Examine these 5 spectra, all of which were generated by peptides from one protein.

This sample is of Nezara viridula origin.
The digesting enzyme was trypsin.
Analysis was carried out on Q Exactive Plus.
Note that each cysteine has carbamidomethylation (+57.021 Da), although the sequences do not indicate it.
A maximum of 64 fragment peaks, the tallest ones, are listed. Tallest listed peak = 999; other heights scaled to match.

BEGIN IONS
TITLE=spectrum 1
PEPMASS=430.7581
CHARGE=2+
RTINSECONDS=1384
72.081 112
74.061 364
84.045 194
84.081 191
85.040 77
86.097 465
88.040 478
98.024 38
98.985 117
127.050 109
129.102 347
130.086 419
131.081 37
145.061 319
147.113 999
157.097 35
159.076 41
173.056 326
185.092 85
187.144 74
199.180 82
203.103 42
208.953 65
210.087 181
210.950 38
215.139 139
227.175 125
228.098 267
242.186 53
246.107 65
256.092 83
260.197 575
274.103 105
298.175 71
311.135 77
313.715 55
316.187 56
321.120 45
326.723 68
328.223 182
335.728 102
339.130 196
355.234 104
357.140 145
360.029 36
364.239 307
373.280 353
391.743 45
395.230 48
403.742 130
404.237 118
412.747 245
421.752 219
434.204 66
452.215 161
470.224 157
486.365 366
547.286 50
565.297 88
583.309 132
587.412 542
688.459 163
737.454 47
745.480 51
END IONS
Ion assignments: 147.113 y1 | 260.197 y2 | 373.280 y3 | 486.365 y4 | 587.412 y5 | 688.459 y6 | 745.480 y7 | 173.056 b2 | 274.103 b3 | 129.102 y1-18 | 130.086 y1-17 | 242.186 y2-18 | 335.728 y6-18^2+ | 364.239 y7-18^2+ | 256.092 b3-18 | 357.140 b4-18 | 470.224 b5-18 | 583.309 b6-18 | 88.040 a1 | 145.061 a2 | 246.107 a3 | 421.752 precursor-18^2+ | 131.081 internal GT-28 | 159.076 internal GT | 185.092 internal TT-18 | 187.144 internal TI-28 | 199.180 internal II-28 | 203.103 internal TT | 215.139 internal TI | 227.175 internal II | 298.175 internal TTI-18 | 316.187 internal TTI | 328.223 internal TII | 74.061 T immonium | 84.081 K-17 immonium | 86.097 L/I immonium
Proposed peptide: DGTTIIIK
Certainty: 99%

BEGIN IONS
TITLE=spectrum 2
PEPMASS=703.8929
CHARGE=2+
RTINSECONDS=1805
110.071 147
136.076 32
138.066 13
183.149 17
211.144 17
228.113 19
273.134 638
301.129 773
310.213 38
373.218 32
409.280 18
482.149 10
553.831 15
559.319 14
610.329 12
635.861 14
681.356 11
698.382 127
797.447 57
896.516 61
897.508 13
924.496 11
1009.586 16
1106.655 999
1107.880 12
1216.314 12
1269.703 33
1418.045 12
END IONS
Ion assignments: 373.218 y3 | 698.382 y6 | 797.447 y7 | 896.516 y8 | 1106.655 y10 | 553.831 y10^2+ | 1269.703 y11 | 301.129 b2 | 610.329 b5 | 681.356 y6-17 | 273.134 a2 | 183.149 internal PI-28 | 211.144 internal PI | 310.213 internal PIV | 409.280 internal PIVV | 110.071 H immonium | 136.076 Y immonium
Proposed peptide: HYPIVVPVEPTR
Certainty: 99%

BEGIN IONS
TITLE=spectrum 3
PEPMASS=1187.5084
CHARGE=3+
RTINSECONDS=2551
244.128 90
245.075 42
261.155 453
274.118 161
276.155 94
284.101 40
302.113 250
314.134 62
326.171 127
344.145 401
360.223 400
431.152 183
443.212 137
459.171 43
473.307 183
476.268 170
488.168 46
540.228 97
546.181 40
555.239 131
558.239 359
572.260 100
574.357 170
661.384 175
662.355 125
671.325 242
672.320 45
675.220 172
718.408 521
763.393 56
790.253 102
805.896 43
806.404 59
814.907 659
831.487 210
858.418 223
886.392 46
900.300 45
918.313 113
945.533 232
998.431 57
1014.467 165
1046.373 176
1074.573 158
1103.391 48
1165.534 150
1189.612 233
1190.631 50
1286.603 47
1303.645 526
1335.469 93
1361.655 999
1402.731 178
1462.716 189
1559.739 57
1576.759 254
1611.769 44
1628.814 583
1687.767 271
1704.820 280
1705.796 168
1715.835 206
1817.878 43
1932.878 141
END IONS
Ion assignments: 261.155 y2 | 360.223 y3 | 473.307 y4 | 574.357 y5 | 661.384 y6 | 718.408 y7 | 831.487 y8 | 945.533 y9 | 1074.573 y10 | 1189.612 y11 | 1303.645 y12 | 1402.731 y13 | 1628.814 y15 | 814.907 y15^2+ | 1715.835 y16 | 858.418 y16^2+ | 302.113 b2 | 431.152 b3 | 546.181 b4 | 675.220 b5 | 790.253 b6 | 918.313 b7 | 1046.373 b8 | 1103.391 b9 | 244.128 y2-17 | 1286.603 y12-17 | 1611.769 y15-17 | 805.896 y15-18^2+ | 806.404 y15-17^2+ | 284.101 b2-18 | 900.300 b7-18 | 1335.469 b11-18 | 274.118 a2 | 245.075 internal ED | 314.134 internal SPE | 326.171 internal PEV | 555.239 internal PEVND
Proposed peptide: DWEDEDQQGSYEESFSPEVNDENLGSTIVNK
Certainty: 99%

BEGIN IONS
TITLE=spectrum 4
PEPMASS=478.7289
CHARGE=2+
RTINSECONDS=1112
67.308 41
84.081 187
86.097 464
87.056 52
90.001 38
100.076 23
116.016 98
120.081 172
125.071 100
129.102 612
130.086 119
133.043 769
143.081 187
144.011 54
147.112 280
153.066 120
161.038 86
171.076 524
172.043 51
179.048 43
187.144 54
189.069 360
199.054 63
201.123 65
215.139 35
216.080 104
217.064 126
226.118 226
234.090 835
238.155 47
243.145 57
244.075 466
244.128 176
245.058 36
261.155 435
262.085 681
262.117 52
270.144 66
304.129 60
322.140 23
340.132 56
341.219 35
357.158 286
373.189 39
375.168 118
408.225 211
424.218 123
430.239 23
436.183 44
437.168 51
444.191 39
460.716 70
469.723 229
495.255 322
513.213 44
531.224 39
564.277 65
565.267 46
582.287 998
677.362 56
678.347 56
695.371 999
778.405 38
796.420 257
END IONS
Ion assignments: 147.112 y1 | 261.155 y2 | 408.225 y3 | 495.255 y4 | 582.287 y5 | 695.371 y6 | 796.420 y7 | 262.085 b2 | 375.168 b3 | 129.102 y1-18 | 130.086 y1-17 | 243.145 y2-18 | 244.128 y2-17 | 564.277 y5-18 | 565.267 y5-17 | 677.362 y6-18 | 678.347 y6-17 | 778.405 y7-18 | 244.075 b2-18 | 357.158 b3-18 | 444.191 b4-18 | 531.224 b5-18 | 133.043 a1 | 234.090 a2 | 469.723 precursor-18^2+ | 187.144 internal TL-28 | 201.123 internal LS | 215.139 internal TL | 262.117 internal FN | 304.129 internal SSF-18 | 322.140 internal SSF | 436.183 internal SSFN | 84.081 K-17 immonium | 86.097 L/I immonium | 87.056 N immonium | 120.081 F immonium
Proposed peptide: CTLSSFNK
Certainty: 99%

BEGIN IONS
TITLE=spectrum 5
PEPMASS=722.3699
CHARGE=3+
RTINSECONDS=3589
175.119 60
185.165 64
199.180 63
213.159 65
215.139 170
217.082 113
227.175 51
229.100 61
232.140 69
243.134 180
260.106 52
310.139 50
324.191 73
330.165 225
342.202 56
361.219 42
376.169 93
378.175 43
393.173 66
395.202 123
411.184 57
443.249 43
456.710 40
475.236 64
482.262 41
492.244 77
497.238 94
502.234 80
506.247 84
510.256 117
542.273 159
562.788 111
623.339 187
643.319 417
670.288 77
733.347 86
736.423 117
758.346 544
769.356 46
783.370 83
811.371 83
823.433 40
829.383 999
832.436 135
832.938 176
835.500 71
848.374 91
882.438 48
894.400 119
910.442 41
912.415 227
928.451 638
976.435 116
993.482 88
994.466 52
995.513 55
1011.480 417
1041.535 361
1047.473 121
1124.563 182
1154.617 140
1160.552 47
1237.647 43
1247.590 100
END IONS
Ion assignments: 175.119 y1 | 232.140 y2 | 395.202 y3 | 542.273 y4 | 643.319 y5 | 758.346 y6 | 829.383 y7 | 928.451 y8 | 1041.535 y9 | 1154.617 y10 | 832.436 y15^2+ | 243.134 b2 | 342.202 b3 | 502.234 b4 | 811.371 b7 | 912.415 b8 | 1011.480 b9 | 1124.563 b10 | 1237.647 b11 | 378.175 y3-17 | 910.442 y8-18 | 823.433 y15-18^2+ | 324.191 b3-18 | 894.400 b8-18 | 215.139 a2 | 783.370 a7 | 185.165 internal IV-28 | 199.180 internal IL-28 | 213.159 internal IV | 227.175 internal IL | 260.106 internal VC | 310.139 internal PPD | 411.184 internal PPDT | 510.256 internal PPDTV | 623.339 internal PPDTVI | 832.938 y15^2+ 13C
Proposed peptide: EIVCPPDTVILVADTFYGR
Certainty: 99%
Probable second peptide in the scan: TDLIPMFVSLAQDEQDSVR (3+), giving 217.082 b2 | 330.165 b3 | 361.219 y3 | 443.249 b4 | 733.347 y6 | 848.374 y7 | 976.435 y8 | 1047.473 y9 | 1160.552 y10 | 1247.590 y11

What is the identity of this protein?
SUEL-type lectin domain-containing protein (NEZAVI_LOCUS14679, A0A9P0HSF6).

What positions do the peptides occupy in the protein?
EIVCPPDTVILVADTFYGR (72-90), CTLSSFNK (126-133), DWEDEDQQGSYEESFSPEVNDENLGSTIVNK (899-929), HYPIVVPVEPTR (949-960), DGTTIIIK (961-968).

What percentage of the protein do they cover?
78 of 1187 residues, which is 7%.